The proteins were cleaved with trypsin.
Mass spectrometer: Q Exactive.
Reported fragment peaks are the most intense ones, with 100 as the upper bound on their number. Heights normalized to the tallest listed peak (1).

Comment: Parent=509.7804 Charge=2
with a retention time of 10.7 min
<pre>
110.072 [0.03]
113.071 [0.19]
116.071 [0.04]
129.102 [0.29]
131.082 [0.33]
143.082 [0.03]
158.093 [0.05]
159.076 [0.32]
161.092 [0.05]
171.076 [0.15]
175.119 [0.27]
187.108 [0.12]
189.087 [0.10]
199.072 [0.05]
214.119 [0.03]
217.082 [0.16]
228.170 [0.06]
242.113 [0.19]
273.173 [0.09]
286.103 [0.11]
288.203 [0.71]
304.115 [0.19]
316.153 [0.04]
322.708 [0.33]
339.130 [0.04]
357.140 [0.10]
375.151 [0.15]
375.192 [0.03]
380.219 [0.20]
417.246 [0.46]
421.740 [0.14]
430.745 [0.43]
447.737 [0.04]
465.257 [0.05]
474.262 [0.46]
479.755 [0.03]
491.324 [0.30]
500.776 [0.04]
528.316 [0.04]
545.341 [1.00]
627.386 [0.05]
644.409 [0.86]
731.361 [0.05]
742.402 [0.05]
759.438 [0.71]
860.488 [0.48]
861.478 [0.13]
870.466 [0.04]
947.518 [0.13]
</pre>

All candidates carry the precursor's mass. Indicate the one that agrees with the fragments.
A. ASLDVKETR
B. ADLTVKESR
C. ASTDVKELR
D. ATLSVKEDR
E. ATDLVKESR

C

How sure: almost certain, 99%
Fragment assignments: 545.341 (y4), 644.409 (y5), 759.438 (y6), 288.203 (y2), 860.488 (y7), 474.262 (y8++), 417.246 (y3), 430.745 (y7++), 322.708 (y5++), 131.082 (a2), 159.076 (b2), 175.119 (y1), 380.219 (y6++), 304.115 (int(STD)), 242.113 (b3-H2O), 217.082 (int(TD)), 375.151 (b4), 171.076 (int(ST-H2O)), 421.740 (y7-H2O++), 947.518 (y8), 286.103 (int(STD-H2O)), 189.087 (int(ST)), 357.140 (b4-H2O), 273.173 (y4++), 228.170 (int(VK)), 161.092 (int(ST-CO)), 465.257 (y8-H2O++), 627.386 (y5-NH3), 158.093 (y1-NH3), 742.402 (y6-NH3), 731.361 (b7), 199.072 (int(TD-H2O)), 500.776 (parent-H2O++), 316.153 (int(TDV)), 528.316 (y4-NH3)